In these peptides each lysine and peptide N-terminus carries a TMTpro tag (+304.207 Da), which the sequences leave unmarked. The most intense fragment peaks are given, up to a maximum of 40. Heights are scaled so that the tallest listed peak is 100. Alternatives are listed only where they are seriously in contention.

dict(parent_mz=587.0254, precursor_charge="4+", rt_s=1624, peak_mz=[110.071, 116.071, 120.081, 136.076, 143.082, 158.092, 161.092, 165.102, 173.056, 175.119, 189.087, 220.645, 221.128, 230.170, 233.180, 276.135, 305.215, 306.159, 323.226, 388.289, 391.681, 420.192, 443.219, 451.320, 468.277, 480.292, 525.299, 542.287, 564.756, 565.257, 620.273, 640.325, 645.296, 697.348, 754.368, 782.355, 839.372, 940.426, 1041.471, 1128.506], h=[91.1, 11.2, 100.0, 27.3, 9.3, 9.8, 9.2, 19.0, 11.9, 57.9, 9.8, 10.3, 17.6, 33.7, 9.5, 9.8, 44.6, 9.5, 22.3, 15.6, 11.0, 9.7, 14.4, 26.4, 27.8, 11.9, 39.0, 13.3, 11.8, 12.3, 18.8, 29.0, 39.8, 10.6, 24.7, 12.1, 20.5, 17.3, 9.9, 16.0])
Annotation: y1 +R = 175.119; y2 +M = 306.159; y3 +H = 443.219; y4 +V = 542.287; y5 +C = 645.296; y6 +H = 782.355; y6(2+) = 391.681; y7 +G = 839.372; y7(2+) = 420.192; y8 +T = 940.426; y9 +T = 1041.471; y10 +S = 1128.506; y10(2+) = 564.756; b1 +Y = 468.277; b2 +G = 525.299; b3 +D = 640.325; b4 +G = 697.348; b5 +G = 754.368; y1-NH3 = 158.092; y11-NH3(2+) = 620.273; int ST-CO = 161.092; int GD = 173.056; int ST = 189.087; int FQ = 276.135; immonium H = 110.071; immonium F = 120.081; immonium Y = 136.076; whole tag = 305.215; y10(2+) isotope = 565.257
First choice: YGDGGSTFQSTTGHCVHMR
Posterior probability: 99%
Mods: only the fixed ones
Chemical formula: C92[13C]7H150N28[15N]2O32S2
Cleavages seen: 15 of 18
Protein match: Heterogeneous nuclear ribonucleoprotein H (HNRNPH1, P31943)
Position in protein: 276-294
Taxon: Homo sapiens
Stretches of unproven order: S6-Q9

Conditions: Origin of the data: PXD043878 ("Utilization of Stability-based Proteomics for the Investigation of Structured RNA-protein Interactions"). The sample comes from Homo sapiens. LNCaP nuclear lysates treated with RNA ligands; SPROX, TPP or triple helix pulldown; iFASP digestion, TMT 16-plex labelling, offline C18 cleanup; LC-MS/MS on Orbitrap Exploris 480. Sample conditions: strain: LNCaP; material: nuclear lysate. For digestion, trypsin was used. For these measurements the instrument was Orbitrap Exploris 480 and fragmentation was done by HCD.